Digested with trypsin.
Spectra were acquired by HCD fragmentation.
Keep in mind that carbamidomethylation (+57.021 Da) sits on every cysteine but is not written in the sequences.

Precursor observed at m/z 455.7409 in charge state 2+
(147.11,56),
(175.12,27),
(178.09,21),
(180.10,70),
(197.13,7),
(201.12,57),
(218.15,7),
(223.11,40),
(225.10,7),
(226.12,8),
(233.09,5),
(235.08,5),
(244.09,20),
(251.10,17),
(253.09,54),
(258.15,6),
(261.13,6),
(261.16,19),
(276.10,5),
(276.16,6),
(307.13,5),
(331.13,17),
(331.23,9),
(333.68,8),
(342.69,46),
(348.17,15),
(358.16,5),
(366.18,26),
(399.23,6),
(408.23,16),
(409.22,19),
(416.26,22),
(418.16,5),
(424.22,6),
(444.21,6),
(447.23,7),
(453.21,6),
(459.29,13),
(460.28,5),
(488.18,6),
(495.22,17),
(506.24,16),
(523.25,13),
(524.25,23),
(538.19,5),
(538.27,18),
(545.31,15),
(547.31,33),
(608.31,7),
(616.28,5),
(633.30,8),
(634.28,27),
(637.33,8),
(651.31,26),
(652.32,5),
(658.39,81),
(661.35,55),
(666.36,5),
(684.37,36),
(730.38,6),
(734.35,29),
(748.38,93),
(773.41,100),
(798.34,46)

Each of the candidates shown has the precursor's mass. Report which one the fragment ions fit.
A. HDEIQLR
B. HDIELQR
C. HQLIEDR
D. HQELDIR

It's B: HDIELQR. How many b and y ions match? 6 for A, 9 for B, 2 for C and 2 for D.

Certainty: 0.99
Ion assignments: 773.41 [y6], 658.39 [y5], 253.09 [b2], 175.12 [y1], 366.18 [b3], 416.26 [y3], 495.22 [b4], 348.17 [b3-H2O], 545.31 [y4], 608.31 [b5], 225.10 [a2], 447.23 [p-NH3++], 399.23 [y3-NH3], 358.16 [int(DIE)], 235.08 [b2-H2O]